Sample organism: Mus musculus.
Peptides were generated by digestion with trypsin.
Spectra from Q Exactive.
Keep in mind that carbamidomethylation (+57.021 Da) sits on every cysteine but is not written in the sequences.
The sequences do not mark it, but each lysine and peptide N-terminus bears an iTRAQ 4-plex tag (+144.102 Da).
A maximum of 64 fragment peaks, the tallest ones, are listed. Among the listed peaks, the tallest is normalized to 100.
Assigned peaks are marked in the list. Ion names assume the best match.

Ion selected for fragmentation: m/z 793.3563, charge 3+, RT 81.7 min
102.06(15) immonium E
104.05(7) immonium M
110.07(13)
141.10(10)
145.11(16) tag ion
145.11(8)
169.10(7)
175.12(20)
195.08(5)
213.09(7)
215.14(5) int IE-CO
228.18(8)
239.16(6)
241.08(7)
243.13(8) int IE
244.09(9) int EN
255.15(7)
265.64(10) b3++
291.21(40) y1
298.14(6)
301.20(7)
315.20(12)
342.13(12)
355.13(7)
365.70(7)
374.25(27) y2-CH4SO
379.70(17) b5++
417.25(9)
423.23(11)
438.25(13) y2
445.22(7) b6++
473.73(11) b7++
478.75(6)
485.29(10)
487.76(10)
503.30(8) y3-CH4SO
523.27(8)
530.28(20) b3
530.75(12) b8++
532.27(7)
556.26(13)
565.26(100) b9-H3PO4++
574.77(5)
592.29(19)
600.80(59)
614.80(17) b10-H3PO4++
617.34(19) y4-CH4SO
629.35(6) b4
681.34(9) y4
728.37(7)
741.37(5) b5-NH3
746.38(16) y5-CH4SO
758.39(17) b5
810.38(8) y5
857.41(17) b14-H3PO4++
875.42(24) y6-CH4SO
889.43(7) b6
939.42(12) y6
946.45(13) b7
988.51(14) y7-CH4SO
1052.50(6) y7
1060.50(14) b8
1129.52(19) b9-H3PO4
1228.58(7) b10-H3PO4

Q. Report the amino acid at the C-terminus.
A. Lysine [K].

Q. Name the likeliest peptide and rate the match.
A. NRDVEMGNS[+79.9663]VIEENEM[+15.9949]K, probability 0.99

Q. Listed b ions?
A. b3, b4, b5, b6, b7 and b8.

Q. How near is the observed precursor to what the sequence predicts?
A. The theoretical m/z is 793.3584, which gives an error of -2.7 ppm.